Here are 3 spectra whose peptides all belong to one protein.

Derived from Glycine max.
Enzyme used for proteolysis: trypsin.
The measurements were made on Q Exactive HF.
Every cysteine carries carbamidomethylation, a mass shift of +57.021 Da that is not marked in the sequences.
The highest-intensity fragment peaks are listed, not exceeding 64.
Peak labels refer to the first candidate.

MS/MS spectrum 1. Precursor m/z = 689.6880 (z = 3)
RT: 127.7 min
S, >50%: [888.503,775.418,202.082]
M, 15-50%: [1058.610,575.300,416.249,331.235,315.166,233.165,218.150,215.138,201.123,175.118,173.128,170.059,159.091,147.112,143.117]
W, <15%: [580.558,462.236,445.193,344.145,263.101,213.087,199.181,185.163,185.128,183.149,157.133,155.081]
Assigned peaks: {"y_1": 147.11, "y_2": 218.15, "y_3": 331.24, "y_5": 575.30, "y_7": 775.42, "y_8": 888.50, "y_10": 1058.61, "b_2": 202.08, "b_3": 315.17, "b_4": 462.24, "y_2-NH3": 201.12, "internal LA-CO": 157.13, "internal LA": 185.13, "internal LT": 215.14, "internal FD": 263.10, "internal VED": 344.15, "internal TVED": 445.19}
Best candidate: SNLFDGNNFGILTVEDLAK
Confidence: 0.99
Next best: none close

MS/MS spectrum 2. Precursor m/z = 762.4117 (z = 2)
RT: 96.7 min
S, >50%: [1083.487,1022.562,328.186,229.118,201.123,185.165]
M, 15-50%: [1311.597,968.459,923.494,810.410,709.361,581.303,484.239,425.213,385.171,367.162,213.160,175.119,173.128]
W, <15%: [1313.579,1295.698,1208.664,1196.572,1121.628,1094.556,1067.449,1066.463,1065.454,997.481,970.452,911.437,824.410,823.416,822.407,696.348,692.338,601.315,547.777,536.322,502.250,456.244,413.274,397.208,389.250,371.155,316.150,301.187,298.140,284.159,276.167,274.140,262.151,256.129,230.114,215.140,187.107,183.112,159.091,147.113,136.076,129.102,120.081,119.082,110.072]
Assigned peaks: {"y_1": 175.12, "y_2": 262.15, "y_3": 425.21, "y_5": 581.30, "y_6": 709.36, "y_7": 810.41, "y_8": 923.49, "y_9": 1022.56, "y_10": 1121.63, "y_11": 1208.66, "y_12": 1295.70, "b_2": 229.12, "b_3": 316.15, "b_5": 502.25, "b_6": 601.32, "y_6-NH3": 692.34, "b_3-H2O": 298.14, "b_4-H2O": 385.17, "b_5-H2O": 484.24, "a_2": 201.12, "internal SV": 187.11, "internal LT": 215.14, "internal TQ": 230.11, "internal SSV-H2O": 256.13, "internal SSV": 274.14, "internal VVLT": 413.27, "imm Y": 136.08}
Best candidate: DLSSVVLTQGVYSR
Confidence: 0.90
Next best: none close
Apparently also in the isolation window: VLDINGSECFLTR (2+), giving b_2 213.16, y_2 276.17, b_3 328.19, y_3 389.25, y_4 536.32, y_5 696.35, y_9 1083.49, y_10 1196.57, y_11 1311.60

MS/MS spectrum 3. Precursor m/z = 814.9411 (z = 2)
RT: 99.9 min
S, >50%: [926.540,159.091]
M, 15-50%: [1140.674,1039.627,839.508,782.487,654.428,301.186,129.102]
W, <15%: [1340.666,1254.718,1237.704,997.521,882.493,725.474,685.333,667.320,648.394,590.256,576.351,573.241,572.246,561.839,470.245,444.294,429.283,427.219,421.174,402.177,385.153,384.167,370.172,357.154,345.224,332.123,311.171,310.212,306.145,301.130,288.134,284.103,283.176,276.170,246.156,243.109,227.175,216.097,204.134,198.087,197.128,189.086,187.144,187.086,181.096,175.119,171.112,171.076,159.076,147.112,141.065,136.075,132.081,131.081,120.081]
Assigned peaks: {"y_1": 175.12, "y_2": 246.16, "y_3": 345.22, "y_4": 444.29, "y_6": 654.43, "y_7": 725.47, "y_8": 782.49, "y_9": 839.51, "y_10": 926.54, "y_11": 1039.63, "y_12": 1140.67, "y_13": 1254.72, "b_2": 189.09, "b_5": 590.26, "y_12-H2O^2": 561.84, "b_2-H2O": 171.08, "b_3-H2O": 357.15, "b_5-H2O": 572.25, "b_6-H2O": 685.33, "internal VA": 171.11, "internal TW": 288.13, "internal WN": 301.13, "internal PLV": 310.21, "internal TWN-H2O": 384.17, "internal TWN": 402.18, "imm W": 159.09}
Best candidate: STWNTLSGGAPLVVAR
Confidence: 0.99
Next best: none close
Apparently also in the isolation window: GTGTANQCPTIDGGLDSFAFKPGK (3+), giving y_1 147.11, b_2 159.08, y_2 204.13, b_3 216.10, y_3 301.19, y_4 429.28, y_5 576.35

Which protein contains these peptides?
glycerophosphodiester phosphodiesterase (LOC100811399, I1JJF7).

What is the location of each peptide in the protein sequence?
STWNTLSGGAPLVVAR (28-43), DLSSVVLTQGVYSR (127-140), SNLFDGNNFGILTVEDLAK (141-159).

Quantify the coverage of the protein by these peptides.
49 of the 753 residues, or 7%.